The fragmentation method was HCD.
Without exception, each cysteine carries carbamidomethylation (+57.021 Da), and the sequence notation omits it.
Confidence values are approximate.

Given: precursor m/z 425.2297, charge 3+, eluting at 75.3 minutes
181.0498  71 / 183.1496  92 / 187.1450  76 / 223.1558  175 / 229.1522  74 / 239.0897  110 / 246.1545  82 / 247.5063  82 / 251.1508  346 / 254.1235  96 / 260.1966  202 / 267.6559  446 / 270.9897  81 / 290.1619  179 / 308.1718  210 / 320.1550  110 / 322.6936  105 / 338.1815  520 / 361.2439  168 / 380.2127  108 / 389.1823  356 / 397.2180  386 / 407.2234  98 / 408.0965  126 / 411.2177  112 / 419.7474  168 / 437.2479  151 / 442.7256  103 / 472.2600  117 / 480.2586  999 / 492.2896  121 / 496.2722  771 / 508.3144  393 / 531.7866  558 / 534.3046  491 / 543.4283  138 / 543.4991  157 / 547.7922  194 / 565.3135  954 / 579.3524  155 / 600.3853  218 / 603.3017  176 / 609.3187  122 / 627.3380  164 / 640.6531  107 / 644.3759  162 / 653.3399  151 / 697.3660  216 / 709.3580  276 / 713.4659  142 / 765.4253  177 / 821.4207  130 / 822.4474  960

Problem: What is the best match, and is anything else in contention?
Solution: {"GSGLHGWAFTLK": "99%"}

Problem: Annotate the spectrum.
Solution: 260.20 = y2 | 308.17 = internal-GLH | 361.24 = y3 | 480.26 = y8 2+ | 508.31 = y4 | 565.31 = y10 2+ | 579.35 = y5 | 765.43 = y6 | 822.45 = y7

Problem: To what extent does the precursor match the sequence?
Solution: Using the theoretical m/z of 425.2278, one obtains an error of +4.5 ppm.

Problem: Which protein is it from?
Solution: Elongation factor 2 (EEF2, P13639), residues 215 to 226.